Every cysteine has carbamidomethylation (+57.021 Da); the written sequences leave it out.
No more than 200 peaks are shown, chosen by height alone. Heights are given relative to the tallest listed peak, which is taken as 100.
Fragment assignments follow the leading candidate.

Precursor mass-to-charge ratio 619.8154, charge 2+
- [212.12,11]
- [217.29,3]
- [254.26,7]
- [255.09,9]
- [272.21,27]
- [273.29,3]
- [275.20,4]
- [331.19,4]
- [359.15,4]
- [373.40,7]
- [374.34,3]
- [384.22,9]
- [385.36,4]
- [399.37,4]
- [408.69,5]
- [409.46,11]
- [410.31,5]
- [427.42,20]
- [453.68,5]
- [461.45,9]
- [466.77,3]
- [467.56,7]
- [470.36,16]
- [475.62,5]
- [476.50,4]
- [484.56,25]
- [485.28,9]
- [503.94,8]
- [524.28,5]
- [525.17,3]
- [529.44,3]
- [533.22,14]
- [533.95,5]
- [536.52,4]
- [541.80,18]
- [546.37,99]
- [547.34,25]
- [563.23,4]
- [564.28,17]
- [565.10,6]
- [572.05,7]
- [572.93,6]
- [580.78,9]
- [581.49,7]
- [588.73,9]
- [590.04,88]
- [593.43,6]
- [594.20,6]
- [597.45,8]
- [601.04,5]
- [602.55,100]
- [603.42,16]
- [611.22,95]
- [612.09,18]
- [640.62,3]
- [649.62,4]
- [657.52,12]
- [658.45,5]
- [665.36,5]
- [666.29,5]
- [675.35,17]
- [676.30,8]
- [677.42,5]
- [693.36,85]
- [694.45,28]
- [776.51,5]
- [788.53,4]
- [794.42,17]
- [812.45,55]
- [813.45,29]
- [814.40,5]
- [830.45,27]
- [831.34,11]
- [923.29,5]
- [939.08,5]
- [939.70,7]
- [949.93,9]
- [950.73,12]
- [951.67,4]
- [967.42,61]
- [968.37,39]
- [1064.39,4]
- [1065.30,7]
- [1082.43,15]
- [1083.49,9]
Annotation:
272.21 y2+
546.37 y4+
675.35 y5+
812.45 y6+
1082.43 y8+
541.80 y8++
564.28 b5+
693.36 b6+
830.45 b7+
967.42 b8+
255.09 y2-NH3+
794.42 y6-H2O+
665.36 a6+
611.22 precursor-H2O++
565.10 b5+ isotope
694.45 b6+ isotope
813.45 y6+ isotope
831.34 b7+ isotope
1083.49 y8+ isotope
Assignment: GVNRHEHHPR
ID confidence: firm, 99%
Chemical formula: C51H79N23O14; Mass error: -1.2 ppm; Matched intensity: 48%; Bond coverage: 6 of 9; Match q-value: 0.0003; From protein: beta-galactosidase (Os01g0952600, A0A0P0VD52); Position in protein: 410-419; Measured neutral mass: 1237.616 Da; Order not fixed by the main ion series: G1-V2, N3-R4, P9-R10

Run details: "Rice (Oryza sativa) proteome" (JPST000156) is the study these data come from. Sample origin: Oryza sativa. Sample conditions: material: undifferentiated cultured cells; extract: tryptic digest. Digestion protease: trypsin. Spectrometer: LTQ Orbitrap. The fragment scans are low resolution (about ±0.5 m/z).